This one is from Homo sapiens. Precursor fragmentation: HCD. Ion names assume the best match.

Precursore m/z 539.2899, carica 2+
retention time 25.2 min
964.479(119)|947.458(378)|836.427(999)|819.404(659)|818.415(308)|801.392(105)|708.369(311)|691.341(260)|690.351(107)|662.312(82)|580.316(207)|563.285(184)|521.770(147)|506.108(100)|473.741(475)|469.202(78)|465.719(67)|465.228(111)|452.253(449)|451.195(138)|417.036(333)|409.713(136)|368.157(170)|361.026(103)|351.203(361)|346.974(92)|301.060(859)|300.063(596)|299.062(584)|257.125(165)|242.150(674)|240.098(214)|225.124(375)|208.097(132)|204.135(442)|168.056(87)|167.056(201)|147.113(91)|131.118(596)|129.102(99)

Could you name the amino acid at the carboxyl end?
Lysine, symbol K.

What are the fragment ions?
147.113  y1
204.135  y2
351.203  y3
452.253  y4
708.369  y6
836.427  y7
964.479  y8
242.150  b2
129.102  y1-H2O
563.285  y5-NH3
690.351  y6-H2O
691.341  y6-NH3
818.415  y7-H2O
819.404  y7-NH3
409.713  y7-H2O 2+
947.458  y8-NH3
473.741  y8-H2O 2+
225.124  b2-NH3
257.125  int. QQ

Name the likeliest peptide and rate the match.
LQQQQTFGK
Confidence in the match: 99%

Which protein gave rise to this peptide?
Docking protein 2 (DOK2, O60496), residues 13 to 21.